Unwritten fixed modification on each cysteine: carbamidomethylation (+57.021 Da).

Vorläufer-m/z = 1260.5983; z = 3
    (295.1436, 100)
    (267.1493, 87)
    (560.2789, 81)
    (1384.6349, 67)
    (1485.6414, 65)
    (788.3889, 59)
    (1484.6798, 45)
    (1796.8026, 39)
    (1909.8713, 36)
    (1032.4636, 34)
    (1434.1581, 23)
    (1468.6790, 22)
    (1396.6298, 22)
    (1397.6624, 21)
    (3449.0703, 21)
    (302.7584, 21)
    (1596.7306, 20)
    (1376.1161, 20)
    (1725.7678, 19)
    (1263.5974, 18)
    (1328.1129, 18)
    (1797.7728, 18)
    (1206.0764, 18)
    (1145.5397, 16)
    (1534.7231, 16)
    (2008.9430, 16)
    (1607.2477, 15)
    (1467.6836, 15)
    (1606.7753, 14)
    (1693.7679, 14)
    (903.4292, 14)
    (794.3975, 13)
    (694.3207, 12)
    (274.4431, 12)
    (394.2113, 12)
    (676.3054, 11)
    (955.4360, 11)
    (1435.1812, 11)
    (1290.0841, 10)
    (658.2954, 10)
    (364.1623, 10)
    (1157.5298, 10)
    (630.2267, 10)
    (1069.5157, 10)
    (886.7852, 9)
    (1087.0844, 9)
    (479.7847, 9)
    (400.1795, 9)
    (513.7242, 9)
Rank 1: FFVSSGSVTVNEDSSVQVLAEEAHNIEDIDANEAR with an M+1 precursor, likely; else FFVSSGSVTVNEDSSVQ(deam)VLAEEAHNIEDIDANEAR, unlikely
Deamidation and a 13C precursor both add about 1 Da.
Source protein: ATP synthase F(1) complex subunit delta, mitochondrial (ATPsyndelta, Q9W2X6)
Protein positions: 86-120
Matched peaks (first sequence):
m/z 295.1436: b2
m/z 267.1493: a2
m/z 560.2789: y5
m/z 1384.6349: y25²⁺
m/z 788.3889: y7
m/z 1484.6798: y27²⁺
m/z 1796.8026: y16
m/z 1909.8713: y17
m/z 1032.4636: y9
m/z 1434.1581: y26²⁺
m/z 1468.6790: y13 13C
m/z 1396.6298: y12
m/z 1596.7306: y14
m/z 1376.1161: y25-NH3²⁺
m/z 1725.7678: y15
m/z 1145.5397: y10
m/z 2008.9430: y18
m/z 1467.6836: y13
m/z 1693.7679: b32-H2O²⁺
m/z 903.4292: y8
m/z 694.3207: b7-H2O
m/z 394.2113: b3
m/z 955.4360: y17²⁺

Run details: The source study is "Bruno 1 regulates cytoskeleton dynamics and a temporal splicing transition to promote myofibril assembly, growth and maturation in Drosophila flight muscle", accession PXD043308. The sample under study is from Drosophila melanogaster. Sample details: material: flight muscle. Proteins were proteolysed with trypsin. Acquisition: HCD on Q Exactive HF.